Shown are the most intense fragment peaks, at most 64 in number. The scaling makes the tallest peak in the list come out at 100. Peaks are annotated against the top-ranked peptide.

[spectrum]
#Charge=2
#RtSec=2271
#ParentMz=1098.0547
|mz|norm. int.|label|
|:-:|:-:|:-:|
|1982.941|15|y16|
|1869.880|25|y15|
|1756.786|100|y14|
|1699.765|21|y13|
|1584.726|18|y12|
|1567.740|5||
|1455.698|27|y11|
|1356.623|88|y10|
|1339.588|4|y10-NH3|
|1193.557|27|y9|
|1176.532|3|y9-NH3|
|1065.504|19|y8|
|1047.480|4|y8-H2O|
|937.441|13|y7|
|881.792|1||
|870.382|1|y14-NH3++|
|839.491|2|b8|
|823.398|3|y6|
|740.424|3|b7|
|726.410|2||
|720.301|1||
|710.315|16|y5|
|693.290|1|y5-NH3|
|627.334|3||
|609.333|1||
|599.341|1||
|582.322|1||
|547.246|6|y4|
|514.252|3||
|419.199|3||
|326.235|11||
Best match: LVLLGDEVYQQNIYQDER
Assignment confidence: high
Mods: none | Chemical formula: C97H151N25O33 | Calculated monoisotopic mass: 2194.0906 Da | Intensity explained: 92%

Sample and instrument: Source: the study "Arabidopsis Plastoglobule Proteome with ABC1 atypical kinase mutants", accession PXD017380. Derived from Arabidopsis thaliana. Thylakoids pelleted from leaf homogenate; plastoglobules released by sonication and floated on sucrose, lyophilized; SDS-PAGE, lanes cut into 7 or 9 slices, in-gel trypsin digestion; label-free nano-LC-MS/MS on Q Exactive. Conditions of this sample: strain: Col-0; time: 2.5 weeks growth; medium: soil, 16 hour photoperiod. Proteolytic enzyme: trypsin. The peptides were measured on Q Exactive.